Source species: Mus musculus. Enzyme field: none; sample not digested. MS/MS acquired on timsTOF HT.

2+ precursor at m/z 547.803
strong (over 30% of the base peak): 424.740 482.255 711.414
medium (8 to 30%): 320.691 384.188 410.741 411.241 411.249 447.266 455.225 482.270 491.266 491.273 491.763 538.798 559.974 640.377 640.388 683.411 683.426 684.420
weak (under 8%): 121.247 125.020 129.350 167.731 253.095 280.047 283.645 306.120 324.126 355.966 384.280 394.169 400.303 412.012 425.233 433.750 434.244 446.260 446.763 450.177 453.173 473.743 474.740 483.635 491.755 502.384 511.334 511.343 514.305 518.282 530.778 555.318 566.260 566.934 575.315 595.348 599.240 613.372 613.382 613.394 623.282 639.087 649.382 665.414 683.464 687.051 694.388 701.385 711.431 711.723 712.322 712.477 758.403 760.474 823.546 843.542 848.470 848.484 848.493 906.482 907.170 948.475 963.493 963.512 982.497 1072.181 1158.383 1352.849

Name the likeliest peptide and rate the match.
RLLQEAHDL (99%)

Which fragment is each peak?
- HD internal, 253.095
- b5(2+), 320.691
- y3, 384.188
- b7(2+), 424.740
- EAHD internal, 453.173
- y4, 455.225
- b8-NH3(2+), 473.743
- b8(2+), 482.255
- b4, 511.334
- prec-H2O(2+), 538.798
- y5-H2O, 566.260
- b5, 640.377
- b6-NH3, 694.388
- b6, 711.414
- y6, 712.322
- b7, 848.470
- b8, 963.493